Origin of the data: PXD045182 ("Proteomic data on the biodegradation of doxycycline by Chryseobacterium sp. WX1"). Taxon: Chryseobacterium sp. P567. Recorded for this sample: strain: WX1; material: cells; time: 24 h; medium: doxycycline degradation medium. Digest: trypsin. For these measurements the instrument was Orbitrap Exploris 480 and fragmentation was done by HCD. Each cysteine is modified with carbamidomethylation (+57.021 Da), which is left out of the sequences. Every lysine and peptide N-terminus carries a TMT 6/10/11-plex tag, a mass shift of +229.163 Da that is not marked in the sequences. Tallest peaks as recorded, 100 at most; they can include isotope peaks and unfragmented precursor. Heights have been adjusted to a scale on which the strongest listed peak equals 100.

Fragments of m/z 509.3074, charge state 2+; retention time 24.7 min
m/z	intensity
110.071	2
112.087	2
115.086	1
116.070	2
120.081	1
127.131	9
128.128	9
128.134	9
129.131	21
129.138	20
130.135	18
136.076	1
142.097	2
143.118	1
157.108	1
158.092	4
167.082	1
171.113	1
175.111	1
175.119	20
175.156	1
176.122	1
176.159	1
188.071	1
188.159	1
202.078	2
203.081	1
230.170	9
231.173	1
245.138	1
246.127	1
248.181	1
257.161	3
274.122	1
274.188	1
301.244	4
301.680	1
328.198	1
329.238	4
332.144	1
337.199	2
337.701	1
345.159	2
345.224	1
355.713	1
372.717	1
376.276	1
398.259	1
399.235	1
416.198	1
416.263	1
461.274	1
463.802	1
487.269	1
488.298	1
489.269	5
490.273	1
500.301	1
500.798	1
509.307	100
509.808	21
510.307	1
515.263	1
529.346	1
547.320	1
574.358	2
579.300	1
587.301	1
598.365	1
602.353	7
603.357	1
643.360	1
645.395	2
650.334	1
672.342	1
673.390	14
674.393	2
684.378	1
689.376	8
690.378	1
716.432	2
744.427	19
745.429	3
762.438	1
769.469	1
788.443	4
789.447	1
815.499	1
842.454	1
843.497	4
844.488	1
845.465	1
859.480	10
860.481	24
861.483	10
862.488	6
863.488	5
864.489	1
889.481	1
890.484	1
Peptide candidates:
1. VCLAAVR - 99%
Formula: C41[13C]4H81N12[15N]O11S
Calculated mass: 1016.6004 Da
Intensity explained: 79%
Residues the ladder does not order: none
Marked peaks: 509.307 prec++; 509.808 prec++ isotope; 129.131 reporter; 175.119 y1; 129.138 reporter; 744.427 b5; 130.135 reporter; 673.390 b4; 128.134 reporter; 230.170 tag ion; 128.128 reporter; 127.131 reporter; 689.376 y6; 602.353 b3; 489.269 b2; 158.092 y1-NH3; 329.238 b1; 301.244 a1; 843.497 b6; 257.161 y2-NH3; 745.429 b5 isotope; 674.393 b4 isotope; 345.159 CLA internal; 716.432 a5; 574.358 a3; 112.087 R-NH3 immonium; 645.395 a4; 529.346 y5; 416.263 y4; 690.378 y6 isotope; 328.198 y3-NH3; 143.118 AV-CO internal; 416.198 CLAA internal; 500.301 prec-H2O++; 815.499 a6; 171.113 AV internal; 274.122 CL internal; 603.357 b3 isotope; 510.307 prec++ 2nd isotope; 345.224 y3; 274.188 y2; 176.122 y1 isotope; 399.235 y4-NH3; 461.274 a2; 490.273 b2 isotope; 246.127 CL-CO internal; 157.108 y1-H2O; 231.173 tag ion isotope; 500.798 prec-H2O++ isotope